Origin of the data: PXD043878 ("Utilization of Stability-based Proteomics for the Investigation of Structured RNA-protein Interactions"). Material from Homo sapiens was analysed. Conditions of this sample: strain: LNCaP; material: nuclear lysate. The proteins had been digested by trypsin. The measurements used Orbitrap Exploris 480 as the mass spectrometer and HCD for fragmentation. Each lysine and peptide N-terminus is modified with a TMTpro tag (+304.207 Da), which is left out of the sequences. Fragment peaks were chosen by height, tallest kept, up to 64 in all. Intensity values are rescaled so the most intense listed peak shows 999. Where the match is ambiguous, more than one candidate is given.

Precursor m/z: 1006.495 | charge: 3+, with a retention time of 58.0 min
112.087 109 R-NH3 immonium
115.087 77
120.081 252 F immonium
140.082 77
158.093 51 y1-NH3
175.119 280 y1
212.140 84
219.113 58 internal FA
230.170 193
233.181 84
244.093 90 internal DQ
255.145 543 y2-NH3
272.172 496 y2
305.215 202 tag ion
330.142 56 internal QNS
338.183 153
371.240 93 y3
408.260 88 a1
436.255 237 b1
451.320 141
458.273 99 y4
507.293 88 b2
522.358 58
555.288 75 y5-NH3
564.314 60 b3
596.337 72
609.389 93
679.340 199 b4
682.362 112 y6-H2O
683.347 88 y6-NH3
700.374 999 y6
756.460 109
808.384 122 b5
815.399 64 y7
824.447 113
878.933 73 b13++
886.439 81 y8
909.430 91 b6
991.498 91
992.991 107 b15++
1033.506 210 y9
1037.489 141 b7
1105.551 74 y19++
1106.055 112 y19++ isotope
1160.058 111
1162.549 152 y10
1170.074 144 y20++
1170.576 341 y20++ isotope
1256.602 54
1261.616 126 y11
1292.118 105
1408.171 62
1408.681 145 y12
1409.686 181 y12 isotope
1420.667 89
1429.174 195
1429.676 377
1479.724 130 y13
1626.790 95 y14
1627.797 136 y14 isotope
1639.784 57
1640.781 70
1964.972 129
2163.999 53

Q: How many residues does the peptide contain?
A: Its length is 24 residues.

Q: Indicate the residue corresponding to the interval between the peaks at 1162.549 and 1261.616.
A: The gap comes to 99.067. The residue that fits is valine (V), residue mass 99.068.

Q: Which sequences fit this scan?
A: MAGDETQPTRFAFVEFADQNSVPR (near certain, 99%)

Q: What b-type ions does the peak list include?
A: b1, b2, b3, b4, b5, b6, b7, b13 and b15.

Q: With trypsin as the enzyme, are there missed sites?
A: 1 missed: after R10.

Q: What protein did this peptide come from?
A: Splicing regulatory glutamine/lysine-rich protein 1 (SREK1, Q8WXA9), residues 98 to 121.